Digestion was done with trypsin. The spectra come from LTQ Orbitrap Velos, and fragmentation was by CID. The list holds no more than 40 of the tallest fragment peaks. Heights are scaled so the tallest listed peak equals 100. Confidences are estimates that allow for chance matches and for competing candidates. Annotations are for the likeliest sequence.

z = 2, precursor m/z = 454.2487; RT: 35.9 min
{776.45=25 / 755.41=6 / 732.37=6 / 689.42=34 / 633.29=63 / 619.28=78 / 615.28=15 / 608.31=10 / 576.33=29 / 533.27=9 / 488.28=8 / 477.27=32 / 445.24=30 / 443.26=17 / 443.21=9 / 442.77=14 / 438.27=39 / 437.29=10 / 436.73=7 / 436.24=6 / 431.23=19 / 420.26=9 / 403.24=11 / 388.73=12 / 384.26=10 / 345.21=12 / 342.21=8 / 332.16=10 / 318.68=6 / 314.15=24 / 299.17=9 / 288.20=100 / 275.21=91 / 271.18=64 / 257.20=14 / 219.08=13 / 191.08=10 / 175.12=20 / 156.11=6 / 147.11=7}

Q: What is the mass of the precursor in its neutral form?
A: Mass (neutral) 906.483 Da, computed as (m/z − 1.00728) × 2.

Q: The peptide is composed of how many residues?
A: Residue count: 8.

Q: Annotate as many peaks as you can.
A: 147.11 -> y1, 191.08 -> a2, 219.08 -> b2, 257.20 -> y2-H2O, 275.21 -> y2, 314.15 -> b3-H2O, 332.16 -> b3, 345.21 -> y6^2+, 388.73 -> y7^2+, 403.24 -> a4, 431.23 -> b4, 445.24 -> p-H2O^2+, 477.27 -> y4, 576.33 -> y5, 615.28 -> b6-H2O, 633.29 -> b6, 689.42 -> y6, 776.45 -> y7

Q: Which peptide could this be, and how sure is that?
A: MSLVSDKK
Certainty: 99%
Competing matches: none found

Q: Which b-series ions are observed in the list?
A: b2, b3, b4 and b6.

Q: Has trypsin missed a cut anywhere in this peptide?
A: Yes; the enzyme missed 1, after K7.

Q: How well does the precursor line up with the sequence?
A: A theoretical m/z of 454.2495 puts the error at -1.8 ppm.